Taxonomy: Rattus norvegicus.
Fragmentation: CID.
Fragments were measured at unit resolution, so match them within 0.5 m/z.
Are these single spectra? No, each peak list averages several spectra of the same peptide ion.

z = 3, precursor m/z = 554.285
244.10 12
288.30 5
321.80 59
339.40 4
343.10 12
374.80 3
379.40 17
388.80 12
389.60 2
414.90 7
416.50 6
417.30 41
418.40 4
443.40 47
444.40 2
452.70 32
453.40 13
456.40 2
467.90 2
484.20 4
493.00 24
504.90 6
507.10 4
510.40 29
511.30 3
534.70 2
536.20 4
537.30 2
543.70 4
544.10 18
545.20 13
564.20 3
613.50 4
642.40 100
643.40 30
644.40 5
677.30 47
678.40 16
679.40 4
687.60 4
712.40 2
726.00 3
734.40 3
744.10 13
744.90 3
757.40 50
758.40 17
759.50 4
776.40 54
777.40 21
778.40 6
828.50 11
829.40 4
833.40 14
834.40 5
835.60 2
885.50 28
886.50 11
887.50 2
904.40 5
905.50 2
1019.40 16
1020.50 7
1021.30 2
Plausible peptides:
1. VM[Oxidation]M[Oxidation]LGLVGADPEQLR 99%
Modifications: oxidation on M2 and oxidation on M3
Formula: C70H121N19O23S2
Share of listed intensity explained: 80%
Residues whose order the peaks leave open: V1-G5, P11-Q13
Ions assigned: 288.30 = y2 | 642.40 = y5 | 321.80 = y5^2+ | 757.40 = y6 | 379.40 = y6^2+ | 828.50 = y7 | 414.90 = y7^2+ | 885.50 = y8 | 443.40 = y8^2+ | 493.00 = y9^2+ | 564.20 = b5 | 677.30 = b6 | 776.40 = b7 | 388.80 = b7^2+ | 833.40 = b8 | 417.30 = b8^2+ | 904.40 = b9 | 452.70 = b9^2+ | 1019.40 = b10 | 510.40 = b10^2+ | 744.10 = b14^2+ | 536.20 = a5 | 643.40 = y5 13C | 678.40 = b6 13C | 777.40 = b7 13C | 829.40 = y7 13C | 834.40 = b8 13C | 886.50 = y8 13C | 905.50 = b9 13C | 1020.50 = b10 13C